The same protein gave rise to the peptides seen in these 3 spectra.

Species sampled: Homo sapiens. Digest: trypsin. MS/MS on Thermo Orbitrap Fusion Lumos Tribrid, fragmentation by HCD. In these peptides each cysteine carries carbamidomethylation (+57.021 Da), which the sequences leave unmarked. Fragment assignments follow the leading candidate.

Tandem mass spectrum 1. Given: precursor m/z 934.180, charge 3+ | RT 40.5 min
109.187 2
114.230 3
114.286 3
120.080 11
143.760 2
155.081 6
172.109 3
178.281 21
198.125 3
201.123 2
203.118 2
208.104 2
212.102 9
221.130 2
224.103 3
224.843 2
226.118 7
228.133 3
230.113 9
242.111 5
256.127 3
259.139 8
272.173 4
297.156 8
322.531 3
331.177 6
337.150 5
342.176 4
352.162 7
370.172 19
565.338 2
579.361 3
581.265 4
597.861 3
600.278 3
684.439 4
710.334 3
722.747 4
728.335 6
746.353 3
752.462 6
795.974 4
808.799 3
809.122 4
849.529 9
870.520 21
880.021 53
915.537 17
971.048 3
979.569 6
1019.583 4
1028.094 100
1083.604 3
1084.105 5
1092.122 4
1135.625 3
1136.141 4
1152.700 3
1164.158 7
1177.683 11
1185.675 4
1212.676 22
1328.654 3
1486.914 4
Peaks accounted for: y2 272.173 | y5 579.361 | y8 870.520 | y11++ 597.861 | y14++ 752.462 | y15++ 795.974 | y17++ 880.021 | y18++ 915.537 | y19++ 979.569 | y20++ 1028.094 | y21++ 1092.122 | y22++ 1135.625 | y23++ 1164.158 | y24++ 1212.676 | b3 230.113 | b8 746.353 | y11-NH3 1177.683 | y19-NH3++ 971.048 | y20-NH3++ 1019.583 | y21-NH3++ 1083.604 | b3-H2O 212.102 | b7-H2O 600.278 | b8-H2O 728.335 | int(PG) 155.081 | int(QP-CO) 198.125 | int(QP) 226.118 | int(PAS) 256.127 | int(PQA) 297.156 | int(PGSQ) 370.172 | int(PASPVL) 565.338 | Imm-F 120.080 | y21-NH3++ isotope 1084.105
Leading candidate: AGTFPGSQPQAPASPVLPARPPPPPLPR
P(correct): 0.99

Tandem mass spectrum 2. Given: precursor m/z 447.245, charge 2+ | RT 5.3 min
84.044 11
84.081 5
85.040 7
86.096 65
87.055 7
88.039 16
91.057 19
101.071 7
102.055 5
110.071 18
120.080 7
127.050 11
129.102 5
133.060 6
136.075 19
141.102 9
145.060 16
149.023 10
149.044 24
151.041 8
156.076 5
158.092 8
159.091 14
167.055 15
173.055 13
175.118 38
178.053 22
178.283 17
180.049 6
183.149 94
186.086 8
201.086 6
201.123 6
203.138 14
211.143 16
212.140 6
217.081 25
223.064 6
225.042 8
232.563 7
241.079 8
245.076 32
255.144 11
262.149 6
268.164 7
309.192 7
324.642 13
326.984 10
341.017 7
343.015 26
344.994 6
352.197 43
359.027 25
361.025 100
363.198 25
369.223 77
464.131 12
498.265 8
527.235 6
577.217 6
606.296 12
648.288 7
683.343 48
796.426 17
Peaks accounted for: y1 175.118 | y3 369.223 | y4 498.265 | y6 683.343 | y7 796.426 | b2 211.143 | b3 268.164 | y1-NH3 158.092 | y2-NH3 255.144 | y3-NH3 352.197 | a2 183.149 | Imm-E-H2O 84.044 | Imm-L/I 86.096 | Imm-Q 101.071 | Imm-E 102.055
Leading candidate: PLGQEPPR
P(correct): 0.99

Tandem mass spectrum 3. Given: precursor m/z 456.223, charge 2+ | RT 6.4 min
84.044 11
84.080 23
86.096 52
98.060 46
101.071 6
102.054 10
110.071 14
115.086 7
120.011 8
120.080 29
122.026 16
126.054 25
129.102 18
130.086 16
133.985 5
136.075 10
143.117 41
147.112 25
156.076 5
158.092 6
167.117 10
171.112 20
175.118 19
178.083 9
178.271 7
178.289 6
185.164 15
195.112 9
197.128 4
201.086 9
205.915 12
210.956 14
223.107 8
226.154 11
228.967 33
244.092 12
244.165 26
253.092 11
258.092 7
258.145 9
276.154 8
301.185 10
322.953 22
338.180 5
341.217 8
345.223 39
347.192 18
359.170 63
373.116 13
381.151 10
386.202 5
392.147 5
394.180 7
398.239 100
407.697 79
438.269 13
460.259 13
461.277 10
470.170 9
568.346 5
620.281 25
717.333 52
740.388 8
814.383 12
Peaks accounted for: y1 175.118 | y3 345.223 | y5 620.281 | y6 717.333 | y6++ 359.170 | y7 814.383 | y7++ 407.697 | b2 195.112 | y1-NH3 158.092 | a2 167.117 | int(PCD) 373.116 | int(PPCD) 470.170 | Imm-L/I 86.096
Leading candidate: PPPCDLGR
P(correct): 0.99

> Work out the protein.
Latent-transforming growth factor beta-binding protein 4 (LTBP4, Q8N2S1).